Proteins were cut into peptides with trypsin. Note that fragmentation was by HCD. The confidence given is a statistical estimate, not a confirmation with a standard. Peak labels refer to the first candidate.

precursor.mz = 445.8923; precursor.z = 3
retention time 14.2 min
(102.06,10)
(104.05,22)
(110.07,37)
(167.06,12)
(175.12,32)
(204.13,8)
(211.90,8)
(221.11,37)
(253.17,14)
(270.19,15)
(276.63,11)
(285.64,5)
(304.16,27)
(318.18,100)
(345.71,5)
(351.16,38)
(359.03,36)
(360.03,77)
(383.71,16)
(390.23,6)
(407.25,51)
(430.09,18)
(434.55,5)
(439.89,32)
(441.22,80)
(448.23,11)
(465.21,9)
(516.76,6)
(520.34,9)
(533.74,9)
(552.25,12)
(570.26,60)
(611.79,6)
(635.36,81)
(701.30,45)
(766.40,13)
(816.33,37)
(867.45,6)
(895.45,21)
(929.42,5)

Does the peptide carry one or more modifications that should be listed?
None.

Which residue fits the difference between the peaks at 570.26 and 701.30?
The gap equals 131.04 and corresponds to methionine (M), which has a residue mass of 131.04.

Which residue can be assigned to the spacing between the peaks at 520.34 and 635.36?
Gap of 115.02 observed, consistent with residue mass 115.03 for aspartate (D).

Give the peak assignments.
175.12,y_1+
304.16,y_2+
441.22,y_3+
221.11,y_3++
570.26,y_4+
285.64,y_4++
701.30,y_5+
351.16,y_5++
816.33,y_6+
929.42,y_7+
465.21,y_7++
533.74,y_8++
611.79,y_9++
270.19,b_2+
407.25,b_3+
204.13,b_3++
520.34,b_4+
635.36,b_5+
318.18,b_5++
766.40,b_6+
383.71,b_6++
895.45,b_7+
448.23,b_7++
516.76,b_8++
552.25,y_4-H2O+
276.63,y_4-H2O++
253.17,b_2-NH3+
390.23,b_3-NH3+
867.45,a_7+
439.89,prec-H2O+++
102.06,immonium E
104.05,immonium M
110.07,immonium H

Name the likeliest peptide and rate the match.
LRHLDMEHER
Confidence: firm

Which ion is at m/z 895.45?
The m/z 895.45 peak is b_7+, meaning the first 7 residues (LRHLDME), charge 1+.

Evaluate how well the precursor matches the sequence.
Calculated m/z: 445.8911; error: +2.8 ppm.

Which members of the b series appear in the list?
b2, b3, b4, b5, b6, b7 and b8.

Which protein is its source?
Myb/SANT-like DNA-binding domain-containing protein 4 (MSANTD4, Q8NCY6), residues 240 to 249.